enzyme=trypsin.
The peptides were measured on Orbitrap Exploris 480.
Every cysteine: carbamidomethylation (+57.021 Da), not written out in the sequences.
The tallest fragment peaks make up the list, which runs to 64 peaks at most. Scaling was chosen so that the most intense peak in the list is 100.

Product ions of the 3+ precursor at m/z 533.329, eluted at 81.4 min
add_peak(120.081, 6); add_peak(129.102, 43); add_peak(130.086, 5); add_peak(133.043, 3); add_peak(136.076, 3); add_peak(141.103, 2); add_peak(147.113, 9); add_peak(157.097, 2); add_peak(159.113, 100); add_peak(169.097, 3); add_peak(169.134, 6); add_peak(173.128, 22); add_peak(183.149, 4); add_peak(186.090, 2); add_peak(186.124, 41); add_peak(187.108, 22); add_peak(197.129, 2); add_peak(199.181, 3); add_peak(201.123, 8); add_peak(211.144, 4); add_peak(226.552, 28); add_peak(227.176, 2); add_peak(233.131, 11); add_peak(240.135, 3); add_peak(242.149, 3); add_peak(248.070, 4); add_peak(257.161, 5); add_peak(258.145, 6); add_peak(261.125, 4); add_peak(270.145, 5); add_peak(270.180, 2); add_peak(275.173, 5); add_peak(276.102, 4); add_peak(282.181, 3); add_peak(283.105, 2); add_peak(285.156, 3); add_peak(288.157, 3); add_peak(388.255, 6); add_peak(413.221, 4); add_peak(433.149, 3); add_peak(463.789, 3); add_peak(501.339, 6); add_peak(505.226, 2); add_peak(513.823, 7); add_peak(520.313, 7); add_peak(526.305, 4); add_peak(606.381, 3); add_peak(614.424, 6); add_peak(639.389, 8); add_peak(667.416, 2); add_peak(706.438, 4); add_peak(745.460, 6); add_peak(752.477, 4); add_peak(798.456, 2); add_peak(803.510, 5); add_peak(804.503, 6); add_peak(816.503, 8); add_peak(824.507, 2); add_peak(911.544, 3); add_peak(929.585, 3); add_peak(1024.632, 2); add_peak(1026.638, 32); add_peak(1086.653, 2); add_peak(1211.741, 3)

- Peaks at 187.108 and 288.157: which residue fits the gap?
  The interval measures 101.049 and matches threonine (T), residue mass 101.048.

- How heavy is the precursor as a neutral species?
  Result 1596.965 Da; calc: (m/z − 1.00728) × 3.

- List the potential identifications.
  1) SVTVGKPLAMLLLQK | almost certain, 99%

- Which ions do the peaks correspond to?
  a2 (159.11) | y1-H2O (129.10) | GK internal (186.12) | y9 (1026.64) | VT-CO internal (173.13) | b2 (187.11) | y1 (147.11) | PLAMLL internal (639.39) | VT internal (201.12) | y7 (816.50) | y9(2+) (513.82) | y2-NH3 (258.15) | y3 (388.26) | y6 (745.46) | y4 (501.34) | y5 (614.42) | y2-H2O (257.16) | y2 (275.17) | y1-NH3 (130.09) | b3-H2O (270.15) | PLAML internal (526.31) | PLAM internal (413.22) | PL internal (211.14) | PL-CO internal (183.15) | y13(2+) (706.44) | LQ internal (242.15) | PLA internal (282.18) | LL-CO internal (199.18) | y11(2+) (606.38) | b3 (288.16) | b2-H2O (169.10) | y8 (929.59) | LL internal (227.18) | VG internal (157.10)

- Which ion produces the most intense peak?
  m/z 159.113 is labelled a2, which refers to the first 2 residues (SV), charge 1+, minus CO.